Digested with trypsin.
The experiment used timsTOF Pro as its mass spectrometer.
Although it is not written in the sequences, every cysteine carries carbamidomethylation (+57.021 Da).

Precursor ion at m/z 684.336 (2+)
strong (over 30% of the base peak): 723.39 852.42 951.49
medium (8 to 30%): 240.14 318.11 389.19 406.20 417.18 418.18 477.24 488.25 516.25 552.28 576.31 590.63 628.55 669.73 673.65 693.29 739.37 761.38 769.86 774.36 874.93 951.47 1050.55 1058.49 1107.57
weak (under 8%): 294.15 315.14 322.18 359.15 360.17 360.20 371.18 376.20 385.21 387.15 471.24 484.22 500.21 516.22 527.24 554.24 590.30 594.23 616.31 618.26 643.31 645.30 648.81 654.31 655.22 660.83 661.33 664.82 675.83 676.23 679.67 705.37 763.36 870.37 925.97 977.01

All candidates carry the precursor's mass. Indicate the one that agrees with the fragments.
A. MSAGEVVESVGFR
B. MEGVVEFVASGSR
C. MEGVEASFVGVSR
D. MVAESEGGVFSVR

MEGVVEFVASGSR, candidate B.

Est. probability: 0.99
Fragment matches: 951.49 (y9), 852.42 (y8), 723.39 (y7), 1107.57 (y11), 576.31 (y6), 417.18 (b4), 488.25 (a5), 318.11 (b3), 406.20 (y4), 477.24 (y5), 516.25 (b5), 774.36 (b7-H2O), 1050.55 (y10), 645.30 (b6), 675.83 (prec-NH3²⁺), 705.37 (y7-H2O)